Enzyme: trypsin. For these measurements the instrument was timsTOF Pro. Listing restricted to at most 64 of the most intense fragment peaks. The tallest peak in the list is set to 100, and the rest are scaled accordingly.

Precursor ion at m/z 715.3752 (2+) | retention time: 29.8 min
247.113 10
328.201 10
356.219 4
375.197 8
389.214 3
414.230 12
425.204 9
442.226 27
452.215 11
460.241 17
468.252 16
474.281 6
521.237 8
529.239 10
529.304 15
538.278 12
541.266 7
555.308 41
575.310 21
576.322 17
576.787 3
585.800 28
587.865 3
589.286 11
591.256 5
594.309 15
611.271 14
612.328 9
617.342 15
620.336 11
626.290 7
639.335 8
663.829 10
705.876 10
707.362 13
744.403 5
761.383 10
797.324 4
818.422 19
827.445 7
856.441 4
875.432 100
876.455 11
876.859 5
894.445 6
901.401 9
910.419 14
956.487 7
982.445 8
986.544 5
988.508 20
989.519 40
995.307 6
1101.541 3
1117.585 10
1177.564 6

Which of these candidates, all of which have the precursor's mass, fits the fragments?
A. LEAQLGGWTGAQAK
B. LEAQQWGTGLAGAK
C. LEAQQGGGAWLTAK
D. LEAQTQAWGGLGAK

Best fit: A
Matching b and y ions: 10 for A, 3 for B, 3 for C and 3 for D.

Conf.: very high
Assignments:
ion	m/z
y6+	575.310
y7+	761.383
y8+	818.422
y9+	875.432
y10+	988.508
y12++	594.309
b4+	442.226
b5+	555.308
b6+	612.328
b9+	956.487
y12-NH3++	585.800
b4-NH3+	425.204
b5-NH3+	538.278
a4+	414.230